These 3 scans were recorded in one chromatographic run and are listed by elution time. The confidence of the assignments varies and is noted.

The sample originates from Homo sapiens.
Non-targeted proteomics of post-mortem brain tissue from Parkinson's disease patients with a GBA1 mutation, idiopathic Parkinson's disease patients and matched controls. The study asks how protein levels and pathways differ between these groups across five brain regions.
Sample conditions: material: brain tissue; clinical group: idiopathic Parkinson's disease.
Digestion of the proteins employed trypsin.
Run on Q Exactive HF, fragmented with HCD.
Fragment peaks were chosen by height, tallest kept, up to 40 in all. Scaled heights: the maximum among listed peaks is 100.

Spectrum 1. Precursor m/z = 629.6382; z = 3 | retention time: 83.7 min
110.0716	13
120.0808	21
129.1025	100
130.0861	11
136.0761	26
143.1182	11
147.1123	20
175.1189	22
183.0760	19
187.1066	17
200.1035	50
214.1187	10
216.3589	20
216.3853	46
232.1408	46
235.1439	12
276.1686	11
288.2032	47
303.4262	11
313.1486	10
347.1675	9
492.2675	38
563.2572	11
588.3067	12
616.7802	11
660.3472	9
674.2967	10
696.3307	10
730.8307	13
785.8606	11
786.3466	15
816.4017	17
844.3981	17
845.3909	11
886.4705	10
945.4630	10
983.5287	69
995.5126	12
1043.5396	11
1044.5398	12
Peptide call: AQVQLDSD[Dehydrated]HLEEDIHR
Confidence: 0.15
Alternatives: AQVQLDSDHLEED[Dehydrated]IHR, 0.15; something else, 0.70
Measured neutral mass: 1885.893 Da
Assignments under the best match:
110.0716	13	H immonium
120.0808	21	?
129.1025	100	?
130.0861	11	?
136.0761	26	?
143.1182	11	?
147.1123	20	?
175.1189	22	y1
183.0760	19	b2-NH3
187.1066	17	?
200.1035	50	b2
214.1187	10	?
216.3589	20	?
216.3853	46	?
232.1408	46	?
235.1439	12	?
276.1686	11	?
288.2032	47	?
303.4262	11	?
313.1486	10	?
347.1675	9	?
492.2675	38	?
563.2572	11	?
588.3067	12	?
616.7802	11	y10++
660.3472	9	?
674.2967	10	y11++
696.3307	10	?
730.8307	13	y12++
785.8606	11	y13-H2O++
786.3466	15	y13-NH3++
816.4017	17	?
844.3981	17	y14++
845.3909	11	?
886.4705	10	?
945.4630	10	?
983.5287	69	?
995.5126	12	?
1043.5396	11	?
1044.5398	12	?

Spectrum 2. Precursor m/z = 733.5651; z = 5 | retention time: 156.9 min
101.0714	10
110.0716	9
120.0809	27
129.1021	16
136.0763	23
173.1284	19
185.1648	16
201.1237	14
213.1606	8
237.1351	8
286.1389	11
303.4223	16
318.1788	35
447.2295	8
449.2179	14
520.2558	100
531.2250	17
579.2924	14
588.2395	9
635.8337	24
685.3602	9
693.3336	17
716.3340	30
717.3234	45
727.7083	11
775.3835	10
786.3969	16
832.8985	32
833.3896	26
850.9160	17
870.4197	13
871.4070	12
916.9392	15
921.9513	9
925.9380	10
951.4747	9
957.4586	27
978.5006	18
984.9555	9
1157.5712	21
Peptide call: HVGDLGNVTADKDGVADVSIEDSVISLSGDHCIIGR
Confidence: 0.90
Alternatives: nothing close
Calculated mass: 3662.7846 Da
Error: +1.2 ppm
Protein's organism: Homo sapiens
Measured neutral mass: 3662.789 Da
Assignments:
101.0714	10	?
110.0716	9	H immonium
120.0809	27	?
129.1021	16	?
136.0763	23	?
173.1284	19	?
185.1648	16	?
201.1237	14	?
213.1606	8	?
237.1351	8	b2
286.1389	11	internal GDL
303.4223	16	?
318.1788	35	?
447.2295	8	b9++
449.2179	14	?
520.2558	100	?
531.2250	17	?
579.2924	14	b6
588.2395	9	?
635.8337	24	y12++
685.3602	9	y13++
693.3336	17	b7
716.3340	30	?
717.3234	45	?
727.7083	11	?
775.3835	10	b16++
786.3969	16	y15++
832.8985	32	b17++
833.3896	26	?
850.9160	17	y16++
870.4197	13	y8
871.4070	12	?
916.9392	15	b19-H2O++
921.9513	9	?
925.9380	10	b19++
951.4747	9	?
957.4586	27	y9
978.5006	18	?
984.9555	9	?
1157.5712	21	y11

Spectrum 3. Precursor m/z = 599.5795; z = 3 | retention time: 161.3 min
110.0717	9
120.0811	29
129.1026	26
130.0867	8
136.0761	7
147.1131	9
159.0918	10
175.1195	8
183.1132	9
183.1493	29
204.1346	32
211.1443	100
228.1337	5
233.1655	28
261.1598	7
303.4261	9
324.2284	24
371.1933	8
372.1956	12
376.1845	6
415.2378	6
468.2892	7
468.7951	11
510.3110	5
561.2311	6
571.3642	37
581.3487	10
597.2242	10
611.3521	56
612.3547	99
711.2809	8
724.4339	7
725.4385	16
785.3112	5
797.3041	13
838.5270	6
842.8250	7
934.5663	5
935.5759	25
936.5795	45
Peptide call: LNWAFNMYDLDGDGK and a calcium ion in place of two protons (+37.947 Da), position not fixed by the fragments
Confidence: 0.40
Alternatives: something else, 0.60
Measured neutral mass: 1795.717 Da
Assignments:
110.0717	9	?
120.0811	29	F immonium
129.1026	26	y1-H2O
130.0867	8	y1-NH3
136.0761	7	Y immonium
147.1131	9	y1
159.0918	10	W immonium
175.1195	8	?
183.1132	9	?
183.1493	29	?
204.1346	32	y2
211.1443	100	?
228.1337	5	b2
233.1655	28	?
261.1598	7	?
303.4261	9	?
324.2284	24	?
371.1933	8	?
372.1956	12	?
376.1845	6	y4
415.2378	6	?
468.2892	7	?
468.7951	11	?
510.3110	5	?
561.2311	6	?
571.3642	37	?
581.3487	10	?
597.2242	10	?
611.3521	56	?
612.3547	99	?
711.2809	8	?
724.4339	7	?
725.4385	16	?
785.3112	5	y13++
797.3041	13	?
838.5270	6	?
842.8250	7	?
934.5663	5	?
935.5759	25	?
936.5795	45	?